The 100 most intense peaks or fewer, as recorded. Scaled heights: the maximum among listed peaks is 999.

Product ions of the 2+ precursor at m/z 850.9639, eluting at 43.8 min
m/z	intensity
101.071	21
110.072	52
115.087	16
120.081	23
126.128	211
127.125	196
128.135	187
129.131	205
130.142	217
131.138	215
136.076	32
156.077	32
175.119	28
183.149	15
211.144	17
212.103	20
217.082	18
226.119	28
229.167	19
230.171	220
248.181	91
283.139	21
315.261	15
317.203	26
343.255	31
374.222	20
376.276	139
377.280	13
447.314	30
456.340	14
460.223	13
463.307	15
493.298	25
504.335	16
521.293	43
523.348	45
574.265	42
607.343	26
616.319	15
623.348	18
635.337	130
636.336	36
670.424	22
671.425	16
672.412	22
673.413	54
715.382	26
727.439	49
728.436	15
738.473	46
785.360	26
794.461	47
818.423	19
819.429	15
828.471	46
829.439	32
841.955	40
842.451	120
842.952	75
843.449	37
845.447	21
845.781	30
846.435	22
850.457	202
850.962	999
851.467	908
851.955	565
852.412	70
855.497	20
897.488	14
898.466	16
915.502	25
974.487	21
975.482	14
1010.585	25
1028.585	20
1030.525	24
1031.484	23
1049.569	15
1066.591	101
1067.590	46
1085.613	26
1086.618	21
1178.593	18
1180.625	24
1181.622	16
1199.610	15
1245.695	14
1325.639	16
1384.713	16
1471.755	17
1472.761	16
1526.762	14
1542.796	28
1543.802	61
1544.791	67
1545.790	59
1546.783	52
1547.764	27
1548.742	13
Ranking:
1. (+229.16)-SGFNPNQGFFK(+229.16) [0.99]
Mods: a TMT 6/10/11-plex tag on the N-terminus and a TMT 6/10/11-plex tag on K11
Chemical formula: C74[13C]8H119N17[15N]2O20
Monoisotopic mass: 1699.9088 Da
Mass error: +2.6 ppm
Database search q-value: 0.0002
Order not shown by the fragments: P5-N6
Annotation: 101.071: immonium Q, 120.081: immonium F, 126.128: tag reporter, 127.125: tag reporter, 128.135: tag reporter, 129.131: tag reporter, 130.142: tag reporter, 131.138: tag reporter, 230.171: cleaved tag, 317.203: b1, 374.222: b2, 376.276: y1, 377.280: y1+i, 493.298: a3, 521.293: b3, 523.348: y2, 607.343: a4, 635.337: b4, 636.336: b4+i, 670.424: y3, 671.425: y3+i, 727.439: y4, 841.955: prec-18^2, 842.451: prec-17^2, 842.952: prec-17^2+i, 843.449: prec-17^2+2i, 846.435: b6, 850.962: prec^2, 851.467: prec^2+i, 855.497: y5, 974.487: b7, 975.482: b7+i, 1049.569: y7-17, 1066.591: y7, 1067.590: y7+i, 1178.593: b9, 1180.625: y8, 1181.622: y8+i, 1325.639: b10, 1384.713: y10

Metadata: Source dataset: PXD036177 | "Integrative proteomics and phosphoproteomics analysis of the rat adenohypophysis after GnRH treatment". The sample was taken from Rattus norvegicus. Protein digestion was performed with trypsin. Run on Q Exactive HF, fragmented with HCD.